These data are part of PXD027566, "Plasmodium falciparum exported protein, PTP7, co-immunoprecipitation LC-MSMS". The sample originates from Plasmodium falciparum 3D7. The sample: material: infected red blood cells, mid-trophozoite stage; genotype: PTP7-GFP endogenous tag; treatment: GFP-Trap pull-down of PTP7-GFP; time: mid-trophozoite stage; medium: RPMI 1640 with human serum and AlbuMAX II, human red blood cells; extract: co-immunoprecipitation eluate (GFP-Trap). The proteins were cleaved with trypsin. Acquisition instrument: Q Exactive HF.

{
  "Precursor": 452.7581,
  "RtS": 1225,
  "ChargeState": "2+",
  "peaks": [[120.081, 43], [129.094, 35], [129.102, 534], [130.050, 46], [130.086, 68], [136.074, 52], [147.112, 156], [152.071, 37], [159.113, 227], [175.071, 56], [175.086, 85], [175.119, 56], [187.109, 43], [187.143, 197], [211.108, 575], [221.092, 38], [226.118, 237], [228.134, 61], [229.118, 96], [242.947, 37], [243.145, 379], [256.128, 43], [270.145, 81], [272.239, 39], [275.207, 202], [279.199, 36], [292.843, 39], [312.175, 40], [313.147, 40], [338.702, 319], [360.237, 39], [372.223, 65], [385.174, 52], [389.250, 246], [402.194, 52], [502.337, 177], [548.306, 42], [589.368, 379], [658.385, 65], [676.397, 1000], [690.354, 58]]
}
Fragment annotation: y1 147.112; y2 275.207; y3 389.250; y4 502.337; y5 589.368; y6 676.397; y6²⁺ 338.702; b1 130.050; b2 229.118; y1-H2O 129.102; y1-NH3 130.086; y3-NH3 372.223; y6-H2O 658.385; b2-H2O 211.108; b4-H2O 385.174; int. VS-CO 159.113; int. SS 175.071; int. VS 187.109; int. IN 228.134; int. NK 243.145; int. SSIN 402.194
Peptide candidates:
* [+42.0106]-SVSSINKK (99%)
Monoisotopic mass: 903.5025 Da
Mass error: -1.0 ppm
Bonds covered: 7 of 7
Protein: non-specific serine/threonine protein kinase (PF3D7_1108400, Q8IIR9)
Species: Plasmodium falciparum
Precursor neutral mass: 903.502 Da